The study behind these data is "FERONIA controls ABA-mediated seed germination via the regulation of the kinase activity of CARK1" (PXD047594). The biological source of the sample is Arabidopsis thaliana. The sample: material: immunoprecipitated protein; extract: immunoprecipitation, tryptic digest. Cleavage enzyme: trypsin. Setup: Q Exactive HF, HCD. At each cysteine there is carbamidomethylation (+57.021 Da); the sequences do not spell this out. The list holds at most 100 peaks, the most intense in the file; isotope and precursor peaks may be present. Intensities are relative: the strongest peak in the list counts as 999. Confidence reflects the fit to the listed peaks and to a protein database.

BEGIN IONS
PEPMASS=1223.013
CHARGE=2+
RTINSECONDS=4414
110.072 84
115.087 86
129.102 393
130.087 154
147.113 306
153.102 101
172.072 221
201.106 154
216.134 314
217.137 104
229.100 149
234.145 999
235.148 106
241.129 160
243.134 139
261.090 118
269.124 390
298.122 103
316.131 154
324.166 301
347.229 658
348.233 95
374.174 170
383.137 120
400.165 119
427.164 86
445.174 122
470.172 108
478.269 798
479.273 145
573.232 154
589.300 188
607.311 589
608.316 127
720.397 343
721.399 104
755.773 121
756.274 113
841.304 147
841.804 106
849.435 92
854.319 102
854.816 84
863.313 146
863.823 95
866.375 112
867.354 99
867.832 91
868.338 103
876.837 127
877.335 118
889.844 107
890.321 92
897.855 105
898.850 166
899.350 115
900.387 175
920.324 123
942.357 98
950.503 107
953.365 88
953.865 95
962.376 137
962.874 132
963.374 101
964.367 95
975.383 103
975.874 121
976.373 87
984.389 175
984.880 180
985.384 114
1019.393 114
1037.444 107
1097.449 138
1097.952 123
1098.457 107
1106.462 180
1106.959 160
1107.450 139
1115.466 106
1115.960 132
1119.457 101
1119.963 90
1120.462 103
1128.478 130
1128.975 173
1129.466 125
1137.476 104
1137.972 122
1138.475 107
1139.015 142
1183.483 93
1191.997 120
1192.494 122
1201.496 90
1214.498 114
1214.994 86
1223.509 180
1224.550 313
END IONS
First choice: GNPMSEQGVH(ox)EFQTEIEMLSK and a calcium ion in place of two protons (+37.947 Da), position not fixed by the fragments, probability 85%
Assignments: y2 234.145, y4 478.269, y3 347.229, y5 607.311, y1-H2O 129.102, b3 269.124, y6 720.397, y2-H2O 216.134, y1 147.113, b2 172.072, y5-H2O 589.300, b19 2+ 1106.462, b17 2+ 984.389, y19-H2O 2+ 13C 1128.975, internal-IEM 374.174, b19 2+ 13C 1106.959, a3 241.129, y1-NH3 130.087, internal-PMS 316.131, internal-PM-CO 201.106, internal-PM 229.100, y4 13C 479.273, internal-EI 243.134, b19-H2O 2+ 1097.449, y19-H2O 2+ 1128.478, y5 13C 608.316, b9-H2O 920.324, b19-H2O 2+ 13C 1097.952, y19 2+ 13C 1137.972, b4-NH3 383.137, b4 400.165, internal-EM 261.090, b5-NH3 470.172, y19 2+ 13C2 1138.475, b19-H2O 2+ 13C2 1098.457, y2 13C 235.148, y6 13C 721.399, y19 2+ 1137.476, y2-H2O 13C 217.137, b17-H2O 2+ 975.383, internal-PMS-H2O 298.122, b15-H2O 2+ 854.319, y3 13C 348.233, y7 849.435, immonium H 110.072, b15-H2O 2+ 13C 854.816